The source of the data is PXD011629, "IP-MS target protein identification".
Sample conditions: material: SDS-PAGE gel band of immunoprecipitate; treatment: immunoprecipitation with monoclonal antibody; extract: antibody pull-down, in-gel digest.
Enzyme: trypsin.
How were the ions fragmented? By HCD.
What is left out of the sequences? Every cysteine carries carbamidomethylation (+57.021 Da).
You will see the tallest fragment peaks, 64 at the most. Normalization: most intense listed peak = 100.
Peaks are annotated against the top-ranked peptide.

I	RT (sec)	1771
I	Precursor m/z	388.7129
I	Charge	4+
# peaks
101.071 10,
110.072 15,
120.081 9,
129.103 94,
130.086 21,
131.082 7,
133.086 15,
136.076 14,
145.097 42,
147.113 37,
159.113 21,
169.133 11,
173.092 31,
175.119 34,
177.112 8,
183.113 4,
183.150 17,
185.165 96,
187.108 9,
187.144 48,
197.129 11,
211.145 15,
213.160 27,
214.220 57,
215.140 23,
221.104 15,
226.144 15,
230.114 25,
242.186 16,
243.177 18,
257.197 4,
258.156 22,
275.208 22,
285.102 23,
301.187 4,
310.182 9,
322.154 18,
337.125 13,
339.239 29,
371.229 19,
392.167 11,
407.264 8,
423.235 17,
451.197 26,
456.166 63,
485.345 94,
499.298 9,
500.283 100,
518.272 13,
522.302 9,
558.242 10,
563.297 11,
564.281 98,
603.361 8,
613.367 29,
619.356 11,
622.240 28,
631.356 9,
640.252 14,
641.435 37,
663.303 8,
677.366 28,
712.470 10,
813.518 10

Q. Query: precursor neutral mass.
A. It is 1550.822 Da, since (m/z − 1.00728) × 4 gives that value.

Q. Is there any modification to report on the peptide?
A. Yes; oxidation on M1.

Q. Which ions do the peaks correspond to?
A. 147.113 y1+ +K | 275.208 y2+ +K | 485.345 y4+ +PL | 243.177 y4++ | 641.435 y6+ +GV | 712.470 y7+ +A | 813.518 y8+ +T | 407.264 y8++ | 285.102 b2+ +M[Oxidation]H | 456.166 b5+ +GGG | 640.252 b7+ +PS | 129.103 y1-H2O+ | 130.086 y1-NH3+ | 257.197 y2-H2O+ | 221.104 b2-CH4SO+ | 392.167 b5-CH4SO+ | 622.240 b7-H2O+ | 230.114 TAG internal | 339.239 PLK internal | 110.072 imm H

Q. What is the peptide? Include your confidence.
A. {"M[Oxidation]HGGGPSVTAGVPLKK": "99%"}

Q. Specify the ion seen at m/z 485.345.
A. Ion: y4+. m/z: 485.345. Corresponds to the last 4 residues (PLKK), charge 1+.